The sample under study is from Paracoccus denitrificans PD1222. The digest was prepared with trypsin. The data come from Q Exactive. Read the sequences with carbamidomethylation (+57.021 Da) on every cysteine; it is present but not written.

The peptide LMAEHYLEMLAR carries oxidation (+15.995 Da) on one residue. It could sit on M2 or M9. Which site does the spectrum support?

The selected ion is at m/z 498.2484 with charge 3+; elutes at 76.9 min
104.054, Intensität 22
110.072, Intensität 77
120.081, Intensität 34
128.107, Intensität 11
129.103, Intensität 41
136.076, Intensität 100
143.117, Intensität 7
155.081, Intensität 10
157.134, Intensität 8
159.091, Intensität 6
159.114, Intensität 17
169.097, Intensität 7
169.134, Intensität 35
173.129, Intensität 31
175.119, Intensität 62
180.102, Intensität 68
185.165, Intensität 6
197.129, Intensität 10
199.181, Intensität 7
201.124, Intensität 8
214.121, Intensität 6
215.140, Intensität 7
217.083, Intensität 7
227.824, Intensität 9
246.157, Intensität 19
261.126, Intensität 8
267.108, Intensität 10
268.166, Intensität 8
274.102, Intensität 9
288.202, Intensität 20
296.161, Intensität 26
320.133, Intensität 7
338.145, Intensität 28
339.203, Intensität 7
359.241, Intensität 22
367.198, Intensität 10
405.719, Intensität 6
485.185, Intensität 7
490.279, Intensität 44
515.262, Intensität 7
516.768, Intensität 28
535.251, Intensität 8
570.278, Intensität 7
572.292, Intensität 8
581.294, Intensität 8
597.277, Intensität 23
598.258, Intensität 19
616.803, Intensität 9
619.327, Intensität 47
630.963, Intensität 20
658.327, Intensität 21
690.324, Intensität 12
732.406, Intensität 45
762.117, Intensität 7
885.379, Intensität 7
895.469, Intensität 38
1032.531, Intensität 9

M2 carries the modification: LM[Oxidation]AEHYLEMLAR. Fits M2, not M9: y4 at 490.279, y5 at 619.327 and y6 at 732.406.

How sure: 99%
What each peak is: 175.119 -> y1 | 246.157 -> y2 | 359.241 -> y3 | 490.279 -> y4 | 619.327 -> y5 | 732.406 -> y6 | 895.469 -> y7 | 1032.531 -> y8 | 516.768 -> y8++ | 581.294 -> y9++ | 616.803 -> y10++ | 690.324 -> y11++ | 261.126 -> b2 | 598.258 -> b5 | 572.292 -> y9-H2O++ | 658.327 -> y11-CH4SO++ | 197.129 -> b2-CH4SO | 268.166 -> b3-CH4SO | 267.108 -> EH internal | 320.133 -> AEH-H2O internal | 338.145 -> AEH internal | 485.185 -> M[Oxidation]AEH internal | 104.054 -> imm M | 110.072 -> imm H | 136.076 -> imm Y